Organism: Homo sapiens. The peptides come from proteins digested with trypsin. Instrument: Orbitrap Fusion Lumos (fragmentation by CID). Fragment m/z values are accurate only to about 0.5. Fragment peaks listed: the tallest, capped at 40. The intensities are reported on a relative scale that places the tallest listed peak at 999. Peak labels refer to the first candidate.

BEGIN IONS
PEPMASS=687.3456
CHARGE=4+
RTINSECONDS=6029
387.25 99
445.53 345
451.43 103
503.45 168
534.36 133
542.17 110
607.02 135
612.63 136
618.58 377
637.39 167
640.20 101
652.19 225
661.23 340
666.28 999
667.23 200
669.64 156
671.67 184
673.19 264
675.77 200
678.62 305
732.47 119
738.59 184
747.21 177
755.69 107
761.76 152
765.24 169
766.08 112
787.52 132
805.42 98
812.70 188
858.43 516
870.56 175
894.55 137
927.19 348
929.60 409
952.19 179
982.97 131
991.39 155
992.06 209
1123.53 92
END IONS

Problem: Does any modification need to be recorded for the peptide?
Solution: Yes. To report: a TMTpro tag on the N-terminus.

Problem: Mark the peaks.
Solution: y3 387.25, y7²⁺ 445.53, b2 503.45, y4 534.36, y13³⁺ 542.17, y15³⁺ 618.58, b3 666.28, b3 13C 667.23, b16³⁺ 738.59, y12²⁺ 755.69, b17³⁺ 787.52, y13²⁺ 812.70, b19³⁺ 858.43, b5 894.55, y15²⁺ 927.19, b13²⁺ 929.60, y16²⁺ or b6-NH3 991.39, b7 1123.53

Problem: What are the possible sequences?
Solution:
- [TMTpro]-VVYVENDIQHLQDMSHFPDR, 0.99

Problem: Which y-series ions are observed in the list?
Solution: y3, y4, y7, y12, y13 and y15.

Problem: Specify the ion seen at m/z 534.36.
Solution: Identity of m/z 534.36: y4 - the last 4 residues (FPDR), charge 1+.